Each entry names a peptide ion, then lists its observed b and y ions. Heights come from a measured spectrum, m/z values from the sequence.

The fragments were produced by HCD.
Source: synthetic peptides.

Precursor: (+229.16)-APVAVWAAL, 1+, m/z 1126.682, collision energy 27
Masse 301.207, Int. 28 (b1)
Masse 398.260, Int. 3 (b2)
Masse 460.255, Int. 2 (y4)
Masse 497.328, Int. 17 (b3)
Masse 568.366, Int. 44 (b4)
Masse 667.434, Int. 100 (b5)
Masse 826.482, Int. 21 (y8)
Masse 853.513, Int. 57 (b6)
Masse 924.550, Int. 72 (b7)
Masse 995.588, Int. 52 (b8)

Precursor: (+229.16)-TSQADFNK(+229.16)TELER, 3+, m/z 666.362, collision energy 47
Masse 175.119, Int. 100 (y1)
Masse 304.162, Int. 8 (y2)
Masse 331.218, Int. 25 (b1)
Masse 417.246, Int. 17 (y3)
Masse 418.250, Int. 21 (b2)
Masse 546.308, Int. 20 (b3)
Masse 617.346, Int. 6 (b4)
Masse 633.356, Int. 2 (y8++)
Masse 647.336, Int. 4 (y5)
Masse 675.875, Int. 1 (b8++)
Masse 732.373, Int. 22 (b5)
Masse 879.441, Int. 3 (b6)
Masse 993.484, Int. 3 (b7)

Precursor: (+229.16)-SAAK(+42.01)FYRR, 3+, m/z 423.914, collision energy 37
Masse 166.114, Int. 3 (y2++)
Masse 175.119, Int. 100 (y1)
Masse 247.645, Int. 7 (y3++)
Masse 315.195, Int. 10 (b4++)
Masse 317.202, Int. 19 (b1)
Masse 321.180, Int. 7 (y4++)
Masse 331.220, Int. 4 (y2)
Masse 388.239, Int. 55 (b2)
Masse 406.232, Int. 6 (y5++)
Masse 441.751, Int. 8 (y6++)
Masse 459.276, Int. 65 (b3)
Masse 494.283, Int. 8 (y3)
Masse 548.311, Int. 21 (b7++)
Masse 629.382, Int. 48 (b4)
Masse 641.352, Int. 8 (y4)
Masse 776.450, Int. 10 (b5)
Masse 811.457, Int. 3 (y5)
Masse 939.514, Int. 4 (b6)

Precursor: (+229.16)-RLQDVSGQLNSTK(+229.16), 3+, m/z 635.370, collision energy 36
Masse 193.639, Int. 1 (b1++)
Masse 314.211, Int. 4 (b3++)
Masse 371.724, Int. 62 (b4++)
Masse 376.276, Int. 31 (y1)
Masse 386.271, Int. 3 (b1)
Masse 421.258, Int. 9 (b5++)
Masse 464.774, Int. 8 (b6++)
Masse 477.323, Int. 30 (y2)
Masse 493.285, Int. 14 (b7++)
Masse 557.314, Int. 100 (b8++)
Masse 564.355, Int. 48 (y3)
Masse 613.856, Int. 28 (b9++)
Masse 627.414, Int. 3 (b3)
Masse 670.878, Int. 28 (b10++)
Masse 678.398, Int. 64 (y4)
Masse 714.394, Int. 6 (b11++)
Masse 742.441, Int. 15 (b4)
Masse 764.918, Int. 1 (b12++)
Masse 791.482, Int. 21 (y5)
Masse 841.509, Int. 4 (b5)
Masse 919.541, Int. 2 (y6)
Masse 928.541, Int. 5 (b6)
Masse 976.562, Int. 4 (y7)
Masse 985.563, Int. 12 (b7)
Masse 1063.594, Int. 5 (y8)
Masse 1113.621, Int. 26 (b8)
Masse 1162.663, Int. 8 (y9)
Masse 1226.705, Int. 4 (b9)

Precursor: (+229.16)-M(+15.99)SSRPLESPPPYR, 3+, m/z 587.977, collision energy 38
Masse 175.119, Int. 100 (y1)
Masse 266.648, Int. 5 (y4++)
Masse 315.174, Int. 18 (y5++)
Masse 354.189, Int. 14 (b4++)
Masse 435.235, Int. 9 (y3)
Masse 523.779, Int. 14 (b7++)
Masse 528.280, Int. 5 (y9++)
Masse 532.288, Int. 27 (y4)
Masse 606.330, Int. 9 (y10++)
Masse 629.341, Int. 64 (y5)
Masse 649.846, Int. 64 (y11++)
Masse 664.348, Int. 9 (b10++)
Masse 693.362, Int. 41 (y12++)
Masse 716.373, Int. 50 (y6)
Masse 845.415, Int. 18 (y7)
Masse 1055.552, Int. 32 (y9)

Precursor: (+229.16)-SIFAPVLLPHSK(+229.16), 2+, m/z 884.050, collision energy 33
Masse 317.202, Int. 20 (b1)
Masse 376.276, Int. 33 (y1)
Masse 430.286, Int. 26 (b2)
Masse 463.308, Int. 25 (y2)
Masse 560.358, Int. 5 (y8++)
Masse 577.355, Int. 41 (b3)
Masse 600.367, Int. 10 (y3)
Masse 648.392, Int. 68 (b4)
Masse 696.416, Int. 4 (b11++)
Masse 697.419, Int. 100 (y4)
Masse 810.503, Int. 14 (y5)
Masse 844.513, Int. 20 (b6)
Masse 923.588, Int. 9 (y6)
Masse 957.597, Int. 26 (b7)
Masse 1070.681, Int. 29 (b8)
Masse 1119.709, Int. 42 (y8)
Masse 1190.746, Int. 11 (y9)
Masse 1337.814, Int. 10 (y10)

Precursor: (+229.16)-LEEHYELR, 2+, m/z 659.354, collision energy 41
Masse 175.119, Int. 80 (y1)
Masse 288.203, Int. 100 (y2)
Masse 343.254, Int. 22 (b1)
Masse 369.703, Int. 76 (b4++)
Masse 417.246, Int. 5 (y3)
Masse 451.234, Int. 14 (b5++)
Masse 472.297, Int. 42 (b2)
Masse 515.756, Int. 23 (b6++)
Masse 580.309, Int. 15 (y4)
Masse 601.339, Int. 96 (b3)
Masse 717.368, Int. 37 (y5)
Masse 738.398, Int. 71 (b4)
Masse 846.410, Int. 26 (y6)
Masse 901.462, Int. 22 (b5)
Masse 975.453, Int. 20 (y7)
Masse 1030.504, Int. 23 (b6)

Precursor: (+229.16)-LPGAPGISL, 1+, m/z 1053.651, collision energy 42
Masse 132.102, Int. 1 (y1)
Masse 219.134, Int. 16 (y2)
Masse 332.218, Int. 2 (y3)
Masse 343.254, Int. 100 (b1)
Masse 440.307, Int. 9 (b2)
Masse 486.292, Int. 12 (y5)
Masse 497.328, Int. 31 (b3)
Masse 568.366, Int. 9 (b4)
Masse 722.440, Int. 2 (b6)

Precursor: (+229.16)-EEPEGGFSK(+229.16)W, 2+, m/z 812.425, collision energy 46
Masse 205.097, Int. 3 (y1)
Masse 359.213, Int. 100 (b1)
Masse 488.255, Int. 59 (b2)
Masse 562.355, Int. 11 (y2)
Masse 585.308, Int. 9 (b3)
Masse 649.387, Int. 14 (y3)
Masse 714.351, Int. 17 (b4)
Masse 771.372, Int. 10 (b5)
Masse 796.456, Int. 5 (y4)
Masse 828.394, Int. 15 (b6)
Masse 853.477, Int. 5 (y5)
Masse 910.498, Int. 8 (y6)
Masse 975.462, Int. 4 (b7)
Masse 1039.541, Int. 2 (y7)
Masse 1062.494, Int. 3 (b8)
Masse 1136.594, Int. 6 (y8)